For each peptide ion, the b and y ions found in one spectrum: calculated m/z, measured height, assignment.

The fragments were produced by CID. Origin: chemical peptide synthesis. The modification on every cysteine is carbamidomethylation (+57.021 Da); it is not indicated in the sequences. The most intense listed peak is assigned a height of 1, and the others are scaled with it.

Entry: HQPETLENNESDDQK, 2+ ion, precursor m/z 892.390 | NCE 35
- 266.125 = 0.07 "b2"
- 275.171 = 0.01 "y2"
- 390.198 = 0.04 "y3"
- 505.225 = 0.01 "y4"
- 532.244 = 0.01 "b9 2+"
- 539.718 = 0.01 "y9 2+"
- 592.257 = 0.06 "y5"
- 646.784 = 0.01 "y11 2+"
- 706.352 = 0.01 "b6"
- 721.300 = 0.02 "y6"
- 759.831 = 0.02 "y13 2+"
- 823.861 = 0.08 "y14 2+"
- 835.343 = 0.08 "y7"
- 835.394 = 0.08 "b7"
- 949.386 = 0.11 "y8"
- 949.437 = 0.11 "b8"
- 1063.480 = 0.01 "b9"
- 1078.428 = 0.08 "y9"
- 1191.512 = 0.03 "y10"
- 1192.523 = 0.04 "b10"
- 1279.555 = 0.02 "b11"
- 1292.560 = 0.04 "y11"
- 1421.603 = 0.01 "y12"
- 1509.609 = 0.18 "b13"
- 1518.655 = 1.00 "y13"

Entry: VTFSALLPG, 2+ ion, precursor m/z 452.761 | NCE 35
- 173.092 = 0.86 "y2"
- 201.123 = 0.05 "b2"
- 286.176 = 0.76 "y3"
- 348.192 = 0.01 "b3"
- 399.260 = 0.09 "y4"
- 435.224 = 0.68 "b4"
- 470.297 = 0.19 "y5"
- 506.261 = 0.09 "b5"
- 557.329 = 0.03 "y6"
- 619.345 = 1.00 "b6"
- 704.398 = 0.15 "y7"
- 732.429 = 0.93 "b7"
- 805.445 = 0.01 "y8"
- 829.482 = 0.04 "b8"

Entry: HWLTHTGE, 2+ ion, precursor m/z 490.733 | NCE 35
- 148.060 = 0.07 "y1"
- 205.082 = 0.07 "y2"
- 222.098 = 0.01 "y4 2+"
- 269.642 = 0.01 "b4 2+"
- 272.622 = 0.02 "y5 2+"
- 306.130 = 0.24 "y3"
- 324.146 = 0.84 "b2"
- 329.164 = 0.05 "y6 2+"
- 338.172 = 0.24 "b5 2+"
- 388.696 = 0.86 "b6 2+"
- 417.206 = 0.42 "b7 2+"
- 422.203 = 0.06 "y7 2+"
- 437.230 = 0.09 "b3"
- 443.188 = 0.14 "y4"
- 538.277 = 0.09 "b4"
- 544.236 = 0.17 "y5"
- 657.320 = 1.00 "y6"
- 675.336 = 0.44 "b5"
- 776.384 = 0.04 "b6"
- 833.405 = 0.01 "b7"
- 843.400 = 0.71 "y7"

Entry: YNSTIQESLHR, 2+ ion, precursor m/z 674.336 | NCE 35
- 278.114 = 0.13 "b2"
- 312.178 = 0.12 "y2"
- 321.172 = 0.01 "y5 2+"
- 365.146 = 0.04 "b3"
- 385.201 = 0.01 "y6 2+"
- 425.262 = 0.10 "y3"
- 441.743 = 0.04 "y7 2+"
- 466.193 = 0.02 "b4"
- 492.267 = 0.08 "y8 2+"
- 512.294 = 0.37 "y4"
- 535.783 = 0.52 "y9 2+"
- 579.277 = 0.04 "b5"
- 587.280 = 0.01 "b10 2+"
- 592.805 = 0.26 "y10 2+"
- 641.337 = 0.39 "y5"
- 707.336 = 0.02 "b6"
- 769.395 = 1.00 "y6"
- 836.378 = 0.03 "b7"
- 882.479 = 0.40 "y7"
- 923.411 = 0.02 "b8"
- 983.527 = 0.26 "y8"
- 1036.495 = 0.02 "b9"
- 1070.559 = 0.32 "y9"
- 1173.553 = 0.14 "b10"
- 1184.602 = 0.01 "y10"

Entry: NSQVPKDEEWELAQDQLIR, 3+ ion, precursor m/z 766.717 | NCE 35
- 265.176 = 0.01 "y4 2+"
- 288.203 = 0.19 "y2"
- 330.141 = 0.09 "b3"
- 385.196 = 0.01 "b7 2+"
- 386.719 = 0.01 "y6 2+"
- 401.287 = 0.13 "y3"
- 422.238 = 0.03 "y7 2+"
- 429.209 = 0.23 "b4"
- 478.780 = 0.07 "y8 2+"
- 514.238 = 0.01 "b9 2+"
- 526.262 = 0.01 "b5"
- 529.346 = 0.21 "y4"
- 543.301 = 0.02 "y9 2+"
- 607.278 = 0.06 "b10 2+"
- 644.373 = 0.35 "y5"
- 654.357 = 0.02 "b6"
- 671.799 = 0.47 "b11 2+"
- 728.341 = 0.56 "b12 2+"
- 763.860 = 0.01 "b13 2+"
- 769.384 = 0.01 "b7"
- 772.431 = 0.12 "y6"
- 822.897 = 0.01 "y13 2+"
- 827.889 = 0.30 "b14 2+"
- 843.468 = 0.45 "y7"
- 885.402 = 0.16 "b15 2+"
- 898.427 = 0.02 "b8"
- 935.471 = 0.20 "y15 2+"
- 949.432 = 0.25 "b16 2+"
- 956.552 = 0.17 "y8"
- 985.005 = 0.04 "y16 2+"
- 1005.974 = 0.65 "b17 2+"
- 1027.469 = 0.17 "b9"
- 1049.034 = 0.04 "y17 2+"
- 1062.516 = 1.00 "b18 2+"
- 1085.595 = 0.04 "y9"
- 1092.550 = 0.01 "y18 2+"
- 1213.548 = 0.05 "b10"
- 1271.674 = 0.01 "y10"
- 1342.591 = 0.07 "b11"
- 1455.675 = 0.02 "b12"
- 1526.712 = 0.01 "b13"
- 1529.759 = 0.01 "y12"
- 1654.771 = 0.01 "b14"

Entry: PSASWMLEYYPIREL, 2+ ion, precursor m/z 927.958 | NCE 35
- 256.129 = 0.01 "b3"
- 343.161 = 0.02 "b4"
- 417.246 = 0.09 "y3"
- 477.258 = 0.01 "y7 2+"
- 529.241 = 0.04 "b5"
- 530.330 = 0.04 "y4"
- 598.322 = 0.01 "y9 2+"
- 627.382 = 1.00 "y5"
- 660.281 = 0.07 "b6"
- 756.881 = 0.01 "y11 2+"
- 773.365 = 0.09 "b7"
- 790.446 = 0.61 "y6"
- 797.890 = 0.11 "b13 2+"
- 800.397 = 0.01 "y12 2+"
- 835.916 = 0.01 "y13 2+"
- 862.411 = 0.13 "b14 2+"
- 879.432 = 0.01 "y14 2+"
- 902.408 = 0.12 "b8"
- 953.509 = 0.48 "y7"
- 1065.471 = 0.26 "b9"
- 1082.552 = 0.49 "y8"
- 1195.636 = 0.40 "y9"
- 1228.534 = 0.28 "b10"
- 1325.587 = 0.02 "b11"
- 1326.676 = 0.29 "y10"
- 1438.671 = 0.06 "b12"
- 1512.755 = 0.09 "y11"
- 1594.772 = 0.01 "b13"
- 1599.788 = 0.06 "y12"
- 1670.825 = 0.04 "y13"
- 1757.857 = 0.01 "y14"

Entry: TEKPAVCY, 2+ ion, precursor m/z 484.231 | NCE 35
- 182.081 = 0.27 "y1"
- 231.098 = 0.23 "b2"
- 313.679 = 0.01 "b6 2+"
- 342.112 = 0.65 "y2"
- 359.193 = 0.07 "b3"
- 369.186 = 0.01 "y6 2+"
- 393.694 = 1.00 "b7 2+"
- 433.707 = 0.01 "y7 2+"
- 441.180 = 0.05 "y3"
- 456.245 = 0.01 "b4"
- 512.217 = 0.01 "y4"
- 527.282 = 0.06 "b5"
- 609.270 = 0.29 "y5"
- 626.351 = 0.72 "b6"
- 737.365 = 0.55 "y6"
- 786.381 = 0.69 "b7"
- 866.408 = 0.01 "y7"

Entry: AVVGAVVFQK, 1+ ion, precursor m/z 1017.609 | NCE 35
- 327.203 = 0.11 "b4"
- 398.240 = 0.53 "b5"
- 422.240 = 0.51 "y3"
- 497.308 = 1.00 "b6"
- 521.308 = 0.67 "y4"
- 596.377 = 0.50 "b7"
- 620.377 = 0.23 "y5"
- 691.414 = 0.10 "y6"
- 743.445 = 0.39 "b8"
- 748.435 = 0.53 "y7"
- 847.504 = 0.48 "y8"
- 871.504 = 0.20 "b9"
- 946.572 = 0.02 "y9"

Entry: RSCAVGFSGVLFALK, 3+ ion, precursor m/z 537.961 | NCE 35
- 147.113 = 0.01 "y1"
- 166.121 = 0.04 "y3 2+"
- 238.108 = 0.05 "b4 2+"
- 244.140 = 0.11 "b2"
- 260.197 = 0.22 "y2"
- 287.642 = 0.11 "b5 2+"
- 296.197 = 0.07 "y5 2+"
- 316.153 = 0.21 "b6 2+"
- 331.234 = 0.15 "y3"
- 374.242 = 0.16 "y7 2+"
- 389.687 = 0.42 "b7 2+"
- 404.171 = 0.19 "b3"
- 417.758 = 0.57 "y8 2+"
- 433.203 = 0.60 "b8 2+"
- 461.714 = 0.21 "b9 2+"
- 475.208 = 0.47 "b4"
- 478.302 = 0.70 "y4"
- 491.292 = 0.30 "y9 2+"
- 511.248 = 1.00 "b10 2+"
- 567.790 = 0.75 "b11 2+"
- 569.337 = 0.33 "y11 2+"
- 574.277 = 0.35 "b5"
- 591.386 = 0.54 "y5"
- 631.298 = 0.44 "b6"
- 641.324 = 0.36 "b12 2+"
- 676.843 = 0.25 "b13 2+"
- 690.455 = 0.24 "y6"
- 728.387 = 0.12 "y14 2+"
- 733.385 = 0.36 "b14 2+"
- 747.476 = 0.64 "y7"
- 778.366 = 0.24 "b7"
- 834.508 = 0.32 "y8"
- 865.398 = 0.05 "b8"
- 922.420 = 0.08 "b9"
- 981.577 = 0.02 "y9"
- 1021.488 = 0.06 "b10"
- 1038.598 = 0.09 "y10"

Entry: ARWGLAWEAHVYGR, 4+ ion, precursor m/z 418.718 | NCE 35
- 175.119 = 0.02 "y1"
- 198.106 = 0.01 "y3 2+"
- 207.616 = 0.01 "b3 2+"
- 211.115 = 0.03 "y5 3+"
- 228.146 = 0.03 "b2"
- 232.140 = 0.01 "y2"
- 236.127 = 0.01 "b4 2+"
- 247.640 = 0.01 "y4 2+"
- 292.669 = 0.31 "b5 2+"
- 316.169 = 0.06 "y5 2+"
- 328.187 = 0.54 "b6 2+"
- 339.835 = 0.82 "y8 3+"
- 351.688 = 0.24 "y6 2+"
- 363.514 = 0.89 "y9 3+"
- 393.533 = 0.02 "b10 3+"
- 395.204 = 0.06 "y3"
- 401.209 = 0.11 "y10 3+"
- 414.225 = 0.02 "b3"
- 416.209 = 0.01 "y7 2+"
- 420.216 = 0.01 "y11 3+"
- 426.556 = 0.01 "b11 3+"
- 471.246 = 0.10 "b4"
- 480.911 = 0.03 "b12 3+"
- 482.242 = 0.05 "y12 3+"
- 485.748 = 0.10 "b8 2+"
- 494.272 = 0.03 "y4"
- 509.249 = 1.00 "y8 2+"
- 521.267 = 0.04 "b9 2+"
- 534.276 = 0.01 "y13 3+"
- 544.767 = 0.65 "y9 2+"
- 584.330 = 0.28 "b5"
- 589.796 = 0.01 "b10 2+"
- 601.309 = 0.04 "y10 2+"
- 629.820 = 0.01 "y11 2+"
- 631.331 = 0.01 "y5"
- 639.331 = 0.01 "b11 2+"
- 655.367 = 0.22 "b6"
- 702.368 = 0.01 "y6"
- 722.860 = 0.01 "y12 2+"
- 749.373 = 0.01 "b13 2+"
- 800.910 = 0.01 "y13 2+"
- 831.411 = 0.01 "y7"
- 841.447 = 0.01 "b7"
- 1041.526 = 0.01 "b9"